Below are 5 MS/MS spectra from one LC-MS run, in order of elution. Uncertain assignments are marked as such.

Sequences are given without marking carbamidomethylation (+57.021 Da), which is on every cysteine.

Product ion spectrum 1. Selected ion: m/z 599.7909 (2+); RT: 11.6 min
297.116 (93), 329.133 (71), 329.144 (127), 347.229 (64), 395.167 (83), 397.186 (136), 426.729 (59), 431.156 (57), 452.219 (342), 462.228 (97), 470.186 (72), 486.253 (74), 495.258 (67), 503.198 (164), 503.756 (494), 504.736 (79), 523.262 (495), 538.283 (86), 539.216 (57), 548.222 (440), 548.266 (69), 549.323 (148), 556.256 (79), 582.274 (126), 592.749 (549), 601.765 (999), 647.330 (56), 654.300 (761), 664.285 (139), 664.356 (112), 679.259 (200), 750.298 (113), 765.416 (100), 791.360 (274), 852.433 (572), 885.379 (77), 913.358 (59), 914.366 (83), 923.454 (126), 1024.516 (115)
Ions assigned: y3 = 347.229 | y5 = 549.323 | y6 = 664.356 | y8 = 852.433 | y10 = 1024.516 | y6-17 = 647.330 | y10-18^2 = 503.756 | b4-18 = 329.144
Proposed sequence: SSTASTDTTLSK
How sure: near certain
Molecular formula: C47H83N13O23
Precursor mass error: -4.4 ppm
Bond coverage: 5 of 11
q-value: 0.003
Protein match: Lipocalin-like domain-containing protein (SAMN05444388_103242, A0A1M5KWN4)
Protein positions: 21-32
Species: Flavobacterium johnsoniae

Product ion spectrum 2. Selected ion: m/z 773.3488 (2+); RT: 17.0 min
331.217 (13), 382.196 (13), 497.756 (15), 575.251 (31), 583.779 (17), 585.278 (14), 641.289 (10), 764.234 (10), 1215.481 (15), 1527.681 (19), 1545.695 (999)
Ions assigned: y2 = 331.217 | y10^2 = 583.779 | y11^2 = 641.289 | b11 = 1215.481 | precursor = 1545.695
Proposed sequence: TYDSSSPNFTN(deam)RR
How sure: toss-up
Also possible: TYDSSSPN(deam)FTNRR - long shot
The doubt is over which residue is modified.

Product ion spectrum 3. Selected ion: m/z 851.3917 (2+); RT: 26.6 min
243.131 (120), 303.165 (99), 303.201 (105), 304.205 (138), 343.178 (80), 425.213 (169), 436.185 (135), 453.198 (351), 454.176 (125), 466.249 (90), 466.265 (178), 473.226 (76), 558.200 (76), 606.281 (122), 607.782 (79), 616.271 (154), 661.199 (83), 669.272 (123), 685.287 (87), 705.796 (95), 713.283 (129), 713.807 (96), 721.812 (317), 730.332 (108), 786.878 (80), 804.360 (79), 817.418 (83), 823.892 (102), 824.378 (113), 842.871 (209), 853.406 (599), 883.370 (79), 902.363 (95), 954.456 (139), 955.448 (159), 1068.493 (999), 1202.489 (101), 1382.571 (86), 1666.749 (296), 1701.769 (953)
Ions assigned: y3 = 303.201 | y4 = 466.265 | y8 = 853.406 | y9 = 954.456 | y10 = 1068.493 | y11^2 = 616.271 | y13^2 = 730.332 | y14^2 = 786.878 | b2 = 243.131 | y11-17^2 = 607.782 | y13-17^2 = 721.812 | b12-17 = 1382.571 | precursor-17^2 = 842.871 | precursor = 1701.769
Proposed sequence: EINNYNTSN(deam)GQYGVK
How sure: likely
Also possible: EINNYNTSNGQ(deam)YGVK - long shot
The doubt is over which residue is modified.
Protein match: TonB-linked outer membrane protein, SusC/RagA family (SAMN05444388_11091, A0A1M5SQC9)
Protein positions: 434-448
Species: Flavobacterium johnsoniae

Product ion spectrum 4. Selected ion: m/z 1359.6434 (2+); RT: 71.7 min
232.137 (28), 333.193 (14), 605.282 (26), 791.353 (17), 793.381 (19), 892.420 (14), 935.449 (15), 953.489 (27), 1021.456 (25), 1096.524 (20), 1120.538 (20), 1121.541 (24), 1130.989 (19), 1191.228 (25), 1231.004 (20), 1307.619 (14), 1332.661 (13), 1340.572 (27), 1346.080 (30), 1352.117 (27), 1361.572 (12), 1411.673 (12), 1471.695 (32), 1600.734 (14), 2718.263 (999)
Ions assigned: y2 = 232.137 | y3 = 333.193 | y11 = 1307.619 | y18^2 = 1121.541 | b5 = 605.282 | b7 = 892.420 | b8 = 1021.456 | b9 = 1120.538 | b11 = 1411.673 | y8-18 = 935.449 | y13-17^2 = 791.353 | precursor = 2718.263
Proposed sequence: LYAQ(deam)QWTEVQYPQETQYDLTGR
How sure: toss-up
Also possible: LYAQQ(deam)WTEVQYPQETQYDLTGR - toss-up
The doubt is over which residue is modified.
Protein match: RagB/SusD domain protein (Fjoh_0404, A5FMX2)
Protein positions: 64-85
Species: Flavobacterium johnsoniae

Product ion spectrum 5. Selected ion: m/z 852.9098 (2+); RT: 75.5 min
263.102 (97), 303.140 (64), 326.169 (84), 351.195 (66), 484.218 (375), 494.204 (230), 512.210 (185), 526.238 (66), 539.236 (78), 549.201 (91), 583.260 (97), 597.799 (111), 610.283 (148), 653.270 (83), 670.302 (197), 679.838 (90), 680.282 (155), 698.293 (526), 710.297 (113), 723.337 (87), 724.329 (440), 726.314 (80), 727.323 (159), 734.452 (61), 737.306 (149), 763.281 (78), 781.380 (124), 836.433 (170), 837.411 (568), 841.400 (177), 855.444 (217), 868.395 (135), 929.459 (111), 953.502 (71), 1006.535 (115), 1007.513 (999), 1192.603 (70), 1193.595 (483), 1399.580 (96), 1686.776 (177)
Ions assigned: y5 = 610.283 | y6 = 724.329 | y7 = 837.411 | y9 = 1007.513 | y10 = 1193.595 | b5 = 512.210 | b6 = 698.293 | b8 = 868.395 | b5-18 = 494.204 | b6-18 = 680.282 | b7-18 = 737.306 | a5 = 484.218 | a6 = 670.302
Proposed sequence: SGFGYWGILNN(deam)NAYK
How sure: toss-up
Also possible: SGFGYWGILNNN(deam)AYK - toss-up
The doubt is over which residue is modified.
Protein match: Porin (SAMN05444388_101124, A0A1M5FVJ1)
Protein positions: 290-304
Species: Flavobacterium johnsoniae

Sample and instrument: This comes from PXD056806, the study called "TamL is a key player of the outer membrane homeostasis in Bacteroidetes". The origin of the sample is Flavobacterium johnsoniae. Outer membrane or OMV proteins digested by FASP with trypsin; nanoLC (C18 Aurora 25 cm, 60 min gradient) on timsTOF Pro with DDA-PASEF. Sample details: medium: CYE medium. Digestion enzyme: trypsin. What were the spectra measured on? timsTOF Pro.